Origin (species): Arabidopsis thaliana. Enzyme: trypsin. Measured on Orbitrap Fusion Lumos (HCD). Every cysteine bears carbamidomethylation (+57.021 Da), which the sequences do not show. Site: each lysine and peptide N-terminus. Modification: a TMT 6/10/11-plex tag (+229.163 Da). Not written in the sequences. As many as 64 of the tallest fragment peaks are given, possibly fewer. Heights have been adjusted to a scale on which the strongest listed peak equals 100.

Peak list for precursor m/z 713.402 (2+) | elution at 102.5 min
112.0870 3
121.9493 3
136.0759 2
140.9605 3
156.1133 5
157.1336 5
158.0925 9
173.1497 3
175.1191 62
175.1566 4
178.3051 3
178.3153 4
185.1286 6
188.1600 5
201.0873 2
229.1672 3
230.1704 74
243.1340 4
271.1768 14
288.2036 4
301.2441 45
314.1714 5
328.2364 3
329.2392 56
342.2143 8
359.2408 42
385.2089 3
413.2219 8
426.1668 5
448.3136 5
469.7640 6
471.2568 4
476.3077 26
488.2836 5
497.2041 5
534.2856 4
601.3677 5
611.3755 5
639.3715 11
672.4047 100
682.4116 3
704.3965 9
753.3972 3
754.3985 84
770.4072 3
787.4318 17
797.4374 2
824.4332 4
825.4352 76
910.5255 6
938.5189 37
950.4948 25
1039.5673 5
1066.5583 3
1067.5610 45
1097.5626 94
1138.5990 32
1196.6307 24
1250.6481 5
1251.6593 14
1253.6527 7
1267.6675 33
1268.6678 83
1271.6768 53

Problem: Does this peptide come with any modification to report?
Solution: No, none to report.

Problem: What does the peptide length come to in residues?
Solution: It contains 10 residues.

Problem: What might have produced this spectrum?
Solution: VFYDAIEALR
Confidence: 99%

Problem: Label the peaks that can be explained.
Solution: 175.1191 = y1, 288.2036 = y2, 359.2408 = y3, 488.2836 = y4, 601.3677 = y5, 672.4047 = y6, 787.4318 = y7, 950.4948 = y8, 1097.5626 = y9, 329.2392 = b1, 476.3077 = b2, 639.3715 = b3, 754.3985 = b4, 825.4352 = b5, 938.5189 = b6, 1067.5610 = b7, 1138.5990 = b8, 158.0925 = y1-NH3, 271.1768 = y2-NH3, 342.2143 = y3-NH3, 471.2568 = y4-NH3, 770.4072 = y7-NH3, 301.2441 = a1, 448.3136 = a2, 611.3755 = a3, 797.4374 = a5, 910.5255 = a6, 1039.5673 = a7, 704.3965 = precursor-H2O++, 157.1336 = int. AI-CO, 185.1286 = int. AI, 201.0873 = int. EA, 243.1340 = int. IE, 314.1714 = int. AIE, 385.2089 = int. AIEA, 426.1668 = int. FYD, 497.2041 = int. FYDA, 112.0870 = imm. R-NH3, 136.0759 = imm. Y, 230.1704 = whole tag

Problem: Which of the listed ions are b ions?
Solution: b1, b2, b3, b4, b5, b6, b7 and b8.

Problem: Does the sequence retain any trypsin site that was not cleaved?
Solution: None.

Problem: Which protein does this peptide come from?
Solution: 3-oxoacyl-[acyl-carrier-protein] synthase II, chloroplastic (KAS2, Q9C9P4), residues 243 to 252 (shared; other genes: 2).

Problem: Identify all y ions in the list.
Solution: y1, y2, y3, y4, y5, y6, y7, y8 and y9.